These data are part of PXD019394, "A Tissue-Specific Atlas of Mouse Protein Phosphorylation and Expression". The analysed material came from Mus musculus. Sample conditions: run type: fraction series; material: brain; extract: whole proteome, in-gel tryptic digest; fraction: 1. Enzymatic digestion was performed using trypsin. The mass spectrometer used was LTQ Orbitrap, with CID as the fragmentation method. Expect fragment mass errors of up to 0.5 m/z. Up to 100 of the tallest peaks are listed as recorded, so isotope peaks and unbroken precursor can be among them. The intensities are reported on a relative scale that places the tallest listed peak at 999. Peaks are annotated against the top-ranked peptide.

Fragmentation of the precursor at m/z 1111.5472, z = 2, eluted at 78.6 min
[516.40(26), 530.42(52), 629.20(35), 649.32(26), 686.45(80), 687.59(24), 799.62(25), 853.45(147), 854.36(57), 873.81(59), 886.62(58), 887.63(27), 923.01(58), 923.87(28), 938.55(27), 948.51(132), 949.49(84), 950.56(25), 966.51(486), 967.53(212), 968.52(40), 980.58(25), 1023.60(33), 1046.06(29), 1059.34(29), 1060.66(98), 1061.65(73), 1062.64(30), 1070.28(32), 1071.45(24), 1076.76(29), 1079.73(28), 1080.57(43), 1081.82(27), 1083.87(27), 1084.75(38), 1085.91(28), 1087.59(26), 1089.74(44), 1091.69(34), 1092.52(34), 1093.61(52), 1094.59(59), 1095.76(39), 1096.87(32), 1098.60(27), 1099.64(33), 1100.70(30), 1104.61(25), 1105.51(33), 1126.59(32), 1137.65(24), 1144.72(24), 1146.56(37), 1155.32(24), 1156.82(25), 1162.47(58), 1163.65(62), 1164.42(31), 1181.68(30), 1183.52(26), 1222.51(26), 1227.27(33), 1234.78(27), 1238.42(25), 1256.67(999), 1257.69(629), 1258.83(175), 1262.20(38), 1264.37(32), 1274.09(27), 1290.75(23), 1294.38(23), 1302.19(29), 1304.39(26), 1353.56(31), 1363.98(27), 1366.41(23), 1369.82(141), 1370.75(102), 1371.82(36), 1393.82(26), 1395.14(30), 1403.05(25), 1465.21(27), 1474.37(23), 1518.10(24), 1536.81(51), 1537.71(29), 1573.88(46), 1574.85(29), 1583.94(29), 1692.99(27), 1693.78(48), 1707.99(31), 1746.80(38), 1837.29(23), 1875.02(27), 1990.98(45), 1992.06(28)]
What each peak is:
530.42,y5
686.45,y7 +GV
799.62,y8 +L
886.62,y9 +S
1060.66,y10 +C(+71.04)
1256.67,y12 +PV
1369.82,y13 +I
1573.88,y15 +GF
980.58,y19 2+
649.32,b6
853.45,b8 +GF
966.51,b9 +I
1536.81,b14
1692.99,b16 +GV
1990.98,b19 +AQV
948.51,b9-H2O
1875.02,b18-NH3
938.55,a9
687.59,y7 iso1
854.36,b8 iso1
887.63,y9 iso1
949.49,b9-H2O iso1
967.53,b9 iso1
1061.65,y10 iso1
1257.69,y12 iso1
1370.75,y13 iso1
1537.71,b14 iso1
1574.85,y15 iso1
1992.06,b19 iso1
Possible peptides:
1. DFDVGDGFIPVC(+71.04)SLGVAQVGR 90%
Matched intensity: 61%